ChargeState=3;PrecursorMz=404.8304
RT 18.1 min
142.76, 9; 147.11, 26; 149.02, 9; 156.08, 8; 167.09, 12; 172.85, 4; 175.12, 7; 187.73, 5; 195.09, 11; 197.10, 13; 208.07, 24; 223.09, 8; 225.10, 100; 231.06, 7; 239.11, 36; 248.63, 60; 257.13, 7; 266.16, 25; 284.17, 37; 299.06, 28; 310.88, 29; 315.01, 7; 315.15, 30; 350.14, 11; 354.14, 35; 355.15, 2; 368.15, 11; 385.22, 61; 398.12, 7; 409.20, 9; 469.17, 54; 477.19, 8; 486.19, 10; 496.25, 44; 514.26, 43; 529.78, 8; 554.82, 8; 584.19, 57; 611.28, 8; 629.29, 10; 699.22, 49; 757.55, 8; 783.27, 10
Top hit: SHEDDDETHK
Chance of being right: 99%
Modified residues: none
Formula: C47H69N15O23
Mass error: +0.2 ppm
Bonds covered: 8 of 9
Residues the ladder does not order: S1-H2
Assigned peaks:
* 225.10 = b2+
* 385.22 = y3+
* 248.63 = y4-H2O++
* 584.19 = b5+
* 469.17 = b4+
* 699.22 = b6+
* 496.25 = y4-H2O+
* 514.26 = y4+
* 284.17 = y2+
* 239.11 = internal TH
* 354.14 = b3+
* 315.15 = y5++
* 147.11 = y1+
* 266.16 = y2-H2O+
* 197.10 = a2+
* 350.14 = internal ETH-H2O
* 368.15 = internal ETH
* 629.29 = y5+
* 611.28 = y5-H2O+
* 231.06 = internal DD

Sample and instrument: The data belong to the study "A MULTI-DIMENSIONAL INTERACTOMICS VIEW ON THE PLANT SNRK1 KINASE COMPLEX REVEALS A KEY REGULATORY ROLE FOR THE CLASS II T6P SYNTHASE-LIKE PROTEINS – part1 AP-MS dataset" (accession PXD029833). The sample was prepared from Arabidopsis thaliana. Proteolytic enzyme: trypsin.